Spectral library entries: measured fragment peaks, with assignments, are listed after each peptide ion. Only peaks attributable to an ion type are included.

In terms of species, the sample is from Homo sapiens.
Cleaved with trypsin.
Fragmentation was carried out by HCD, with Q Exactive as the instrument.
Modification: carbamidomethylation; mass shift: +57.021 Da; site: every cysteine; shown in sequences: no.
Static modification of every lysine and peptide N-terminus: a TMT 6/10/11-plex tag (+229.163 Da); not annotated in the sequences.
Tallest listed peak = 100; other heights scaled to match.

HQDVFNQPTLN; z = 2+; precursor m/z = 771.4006
101.071 5 immonium Q
110.071 5 immonium H
120.081 12 immonium F
133.061 12 y1
171.113 14 int. PT-CO
181.097 27 int. PT-H2O
187.144 7 int. TL-CO
199.108 16 int. PT
215.139 6 int. TL
229.119 4 y2-NH3
230.170 29 cleaved tag
243.109 6 int. NQ
246.145 15 y2
262.119 8 int. FN
339.235 7 a1
367.230 25 b1
427.219 7 y4-NH3
428.730 10 b5^2+
444.246 13 y4
485.752 22 b6^2+
495.289 14 b2
541.268 10 b7-NH3^2+
549.781 13 b7^2+
610.316 100 b3
681.389 9 a4
709.385 56 b4
828.458 11 a5
856.454 32 b5
942.502 6 a6
970.497 42 b6
1070.562 7 a7
1081.528 7 b7-NH3
1098.556 24 b7
Confidence: 99%

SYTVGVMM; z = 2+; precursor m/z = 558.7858
104.053 23 immonium M
150.058 14 y1
230.170 9 cleaved tag
281.099 10 y2
289.206 2 a1
317.202 7 b1
452.271 4 a2
480.267 9 b2
553.319 5 a3
563.303 7 b3-H2O
581.314 33 b3
652.389 5 a4
662.372 3 b4-H2O
680.383 20 b4
709.408 3 a5
737.405 100 b5
808.479 14 a6
836.474 16 b6
Confidence: 99%

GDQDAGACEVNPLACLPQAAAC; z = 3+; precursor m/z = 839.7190
133.043 38 immonium C(cam)
179.048 100 y1
200.103 12 int. AGA
230.170 28 cleaved tag
232.075 9 y2-H2O
250.086 40 y2
282.181 16 int. PLA
297.156 44 int. PQA
368.194 17 int. PQAA
402.218 16 b2
442.212 16 int. PLAC
617.272 11 y6
645.305 51 b4
716.344 19 b5
773.363 51 b6
816.406 11 a7
817.404 11 a7 iso1
844.401 61 b7
1004.431 12 b8
1105.477 10 a9
1133.474 27 b9
1134.477 29 b9 iso1
1232.543 13 b10
1346.586 21 b11
Confidence: 99%

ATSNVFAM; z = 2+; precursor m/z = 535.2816
104.053 3 immonium M
120.081 67 immonium F
150.058 22 y1
191.118 7 int. FA-CO
219.113 4 int. FA
221.096 11 y2
230.170 6 cleaved tag
273.212 1 a1
301.208 4 b1
402.256 4 b2
461.293 2 a3
471.278 4 b3-H2O
489.289 10 b3
575.337 11 a4
585.322 5 b4-H2O
603.332 100 b4
674.406 28 a5
702.401 58 b5
821.475 3 a6
849.470 6 b6
Confidence: 99%

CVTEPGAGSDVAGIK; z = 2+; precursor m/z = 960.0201
155.082 11 int. PG
226.119 13 int. PGA
230.170 94 cleaved tag
283.140 6 int. PGAG
362.207 36 a1
376.276 61 y1
390.202 100 b1
461.275 27 a2
485.200 20 int. PGAGSD
489.270 46 b2
489.360 14 y2
546.382 46 y3
562.323 12 a3
572.307 12 b3-H2O
590.318 48 b3
617.420 34 y4
691.366 38 a4
701.350 15 b4-H2O
716.488 31 y5
719.361 81 b4
816.413 5 b5
831.516 8 y6
873.436 8 b6
916.477 8 a7
918.548 7 y7
944.472 8 b7
951.015 6 p-H2O^2+
975.568 12 y8
1046.603 5 y9
1103.629 8 y10
1182.670 5 y11-H2O
1200.680 59 y11
1203.553 23 b10
1302.620 6 b11
1373.658 7 b12
1430.772 5 y13
Confidence: 99%